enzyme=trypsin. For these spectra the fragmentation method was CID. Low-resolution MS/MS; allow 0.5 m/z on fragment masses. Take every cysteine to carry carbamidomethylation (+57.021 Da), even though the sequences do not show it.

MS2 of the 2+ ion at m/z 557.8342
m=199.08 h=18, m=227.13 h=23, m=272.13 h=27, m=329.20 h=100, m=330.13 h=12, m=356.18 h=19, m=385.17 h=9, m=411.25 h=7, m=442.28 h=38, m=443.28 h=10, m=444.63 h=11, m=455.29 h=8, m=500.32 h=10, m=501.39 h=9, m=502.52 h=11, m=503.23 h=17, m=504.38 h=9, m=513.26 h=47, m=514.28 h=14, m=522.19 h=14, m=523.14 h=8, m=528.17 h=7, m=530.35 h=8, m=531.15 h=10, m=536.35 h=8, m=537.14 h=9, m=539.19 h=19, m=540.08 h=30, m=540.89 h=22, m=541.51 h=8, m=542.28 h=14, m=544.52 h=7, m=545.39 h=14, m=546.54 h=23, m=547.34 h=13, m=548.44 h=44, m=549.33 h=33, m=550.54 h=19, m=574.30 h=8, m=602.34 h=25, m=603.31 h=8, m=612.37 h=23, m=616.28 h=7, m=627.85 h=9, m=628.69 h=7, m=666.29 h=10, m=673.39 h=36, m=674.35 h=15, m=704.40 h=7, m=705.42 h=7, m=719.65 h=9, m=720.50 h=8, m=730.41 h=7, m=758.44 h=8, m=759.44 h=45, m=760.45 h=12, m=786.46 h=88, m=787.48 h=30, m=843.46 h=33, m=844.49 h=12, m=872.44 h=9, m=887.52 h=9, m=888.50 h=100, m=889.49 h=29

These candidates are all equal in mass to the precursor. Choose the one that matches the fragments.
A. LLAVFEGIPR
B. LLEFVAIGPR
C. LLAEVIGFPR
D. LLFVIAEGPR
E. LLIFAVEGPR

Candidate B, LLEFVAIGPR.

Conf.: very strong, 99%
Peak labels:
272.13: y2 +PR
329.20: y3 +G
442.28: y4 +I
513.26: y5 +A
612.37: y6 +V
759.44: y7 +F
888.50: y8 +E
227.13: b2 +LL
356.18: b3 +E
503.23: b4 +F
602.34: b5 +V
673.39: b6 +A
786.46: b7 +I
843.46: b8 +G
199.08: a2
548.44: precursor-H2O 2+
443.28: y4 iso1
514.28: y5 iso1
603.31: b5 iso1
674.35: b6 iso1
760.45: y7 iso1
787.48: b7 iso1
844.49: b8 iso1
889.49: y8 iso1